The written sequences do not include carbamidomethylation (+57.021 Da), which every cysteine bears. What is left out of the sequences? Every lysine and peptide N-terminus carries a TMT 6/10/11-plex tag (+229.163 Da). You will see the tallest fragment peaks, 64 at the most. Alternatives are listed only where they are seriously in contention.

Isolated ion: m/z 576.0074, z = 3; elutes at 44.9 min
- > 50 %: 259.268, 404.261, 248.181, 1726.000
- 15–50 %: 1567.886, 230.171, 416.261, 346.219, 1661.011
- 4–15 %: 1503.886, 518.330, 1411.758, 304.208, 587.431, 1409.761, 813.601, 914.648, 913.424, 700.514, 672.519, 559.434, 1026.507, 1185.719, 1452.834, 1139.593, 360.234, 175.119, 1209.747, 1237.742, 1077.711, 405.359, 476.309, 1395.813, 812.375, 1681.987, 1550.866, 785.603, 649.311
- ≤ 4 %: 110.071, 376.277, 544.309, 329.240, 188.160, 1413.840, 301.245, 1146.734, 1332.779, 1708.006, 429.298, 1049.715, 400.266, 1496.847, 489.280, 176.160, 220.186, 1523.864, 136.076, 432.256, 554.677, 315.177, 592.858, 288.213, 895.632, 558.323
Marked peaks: 175.119 (y1 +R); 489.280 (y5); 649.311 (y6 +C); 812.375 (y7 +Y); 913.424 (y8 +T); 1026.507 (y9 +L); 1139.593 (y10 +I); 587.431 (b1 +K); 700.514 (b2 +I); 813.601 (b3 +L); 914.648 (b4 +T); 1077.711 (b5 +Y); 1237.742 (b6 +C); 1395.813 (b8 +TG); 1452.834 (b9 +G); 559.434 (a1); 672.519 (a2); 785.603 (a3); 1049.715 (a5); 1209.747 (a6); 136.076 (immonium Y); 230.171 (tag ion)
Possible sequences:
1. KILTYCTGGVR (0.99)
Precursor mass error: -0.5 ppm
Share of listed intensity explained: 24%
Backbone bonds with an ion: 9 of 10
Protein's organism: Bacillus subtilis
Observed mass: 1725.000 Da
Stretches of unproven order: T7-G8

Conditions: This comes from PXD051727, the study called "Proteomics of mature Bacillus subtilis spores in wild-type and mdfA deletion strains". The material is from Bacillus subtilis PY79. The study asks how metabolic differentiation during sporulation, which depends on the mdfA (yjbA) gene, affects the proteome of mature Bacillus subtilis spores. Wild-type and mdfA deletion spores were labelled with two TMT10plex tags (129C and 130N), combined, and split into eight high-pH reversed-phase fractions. For digestion, trypsin was used. Analysis was carried out on Orbitrap Fusion.